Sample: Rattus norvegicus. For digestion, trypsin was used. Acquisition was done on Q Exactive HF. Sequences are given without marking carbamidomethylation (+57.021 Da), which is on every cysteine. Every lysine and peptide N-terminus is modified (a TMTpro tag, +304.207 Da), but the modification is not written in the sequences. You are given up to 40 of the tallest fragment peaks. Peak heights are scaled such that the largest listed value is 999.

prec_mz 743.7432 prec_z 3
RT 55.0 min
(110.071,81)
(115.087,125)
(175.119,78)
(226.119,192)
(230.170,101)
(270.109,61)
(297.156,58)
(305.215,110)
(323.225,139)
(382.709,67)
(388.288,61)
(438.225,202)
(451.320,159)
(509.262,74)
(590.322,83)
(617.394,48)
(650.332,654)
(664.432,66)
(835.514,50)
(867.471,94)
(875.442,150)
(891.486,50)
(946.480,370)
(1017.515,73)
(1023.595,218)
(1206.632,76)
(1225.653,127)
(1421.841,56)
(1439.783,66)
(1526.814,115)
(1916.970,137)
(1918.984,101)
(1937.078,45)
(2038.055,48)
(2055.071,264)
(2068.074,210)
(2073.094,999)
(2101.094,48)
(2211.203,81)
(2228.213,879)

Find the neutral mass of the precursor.
Mass (neutral) 2228.208 Da, computed as (m/z − 1.00728) × 3.

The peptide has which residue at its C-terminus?
Arginine, written R.

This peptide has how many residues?
15 residues.

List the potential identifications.
GNNLSTISDTSPMKR
Estimated confidence: almost certain, 99%

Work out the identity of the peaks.
- y1, 175.119
- tag ion, 305.215
- b3, 590.322
- y4, 835.514
- b6, 891.486
- y6, 1023.595
- b9, 1206.632
- y8, 1225.653
- y10, 1439.783
- y11, 1526.814

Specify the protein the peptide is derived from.
Voltage-dependent P/Q-type calcium channel subunit alpha-1A (Cacna1a, P54282), residues 2061 to 2075 (shared; other genes: 1).

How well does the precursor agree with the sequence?
By calculation the m/z is 743.7433, which means an error of -0.1 ppm.